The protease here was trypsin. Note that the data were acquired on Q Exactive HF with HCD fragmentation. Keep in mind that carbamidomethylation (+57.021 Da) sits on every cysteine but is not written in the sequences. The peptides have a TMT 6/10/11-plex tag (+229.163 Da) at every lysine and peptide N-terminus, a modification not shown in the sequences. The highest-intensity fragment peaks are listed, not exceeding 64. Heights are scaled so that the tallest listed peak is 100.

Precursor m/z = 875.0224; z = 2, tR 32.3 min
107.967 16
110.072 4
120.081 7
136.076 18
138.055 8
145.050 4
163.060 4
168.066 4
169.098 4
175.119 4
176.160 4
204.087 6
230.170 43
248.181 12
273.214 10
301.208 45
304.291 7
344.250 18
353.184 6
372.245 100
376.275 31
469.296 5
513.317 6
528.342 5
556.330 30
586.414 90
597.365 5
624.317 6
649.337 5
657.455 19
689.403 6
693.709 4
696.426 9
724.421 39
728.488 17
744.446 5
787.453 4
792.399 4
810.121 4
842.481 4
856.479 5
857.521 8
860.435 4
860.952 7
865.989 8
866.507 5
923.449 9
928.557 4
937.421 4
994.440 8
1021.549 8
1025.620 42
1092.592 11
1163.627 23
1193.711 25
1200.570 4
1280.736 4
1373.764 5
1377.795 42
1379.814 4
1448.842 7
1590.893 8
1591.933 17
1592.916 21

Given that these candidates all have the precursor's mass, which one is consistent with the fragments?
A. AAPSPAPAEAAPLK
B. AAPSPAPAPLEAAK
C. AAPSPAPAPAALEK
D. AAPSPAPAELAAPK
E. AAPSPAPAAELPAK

Choice A, AAPSPAPAEAAPLK.

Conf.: secure, 99%
Assigned peaks:
mz,ion
376.28,y1
586.41,y3
657.46,y4
728.49,y5
857.52,y6
928.56,y7
1025.62,y8
513.32,y8 2+
1193.71,y10
597.37,y10 2+
1280.74,y11
1377.80,y12
689.40,y12 2+
1448.84,y13
301.21,b1
372.25,b2
469.30,b3
556.33,b4
724.42,b6
1021.55,b9
1092.59,b10
1163.63,b11
1373.76,b13
273.21,a1
344.25,a2
696.43,a6
866.51,prec-NH3 2+
169.10,internal-AP
353.18,internal-APSP
230.17,whole tag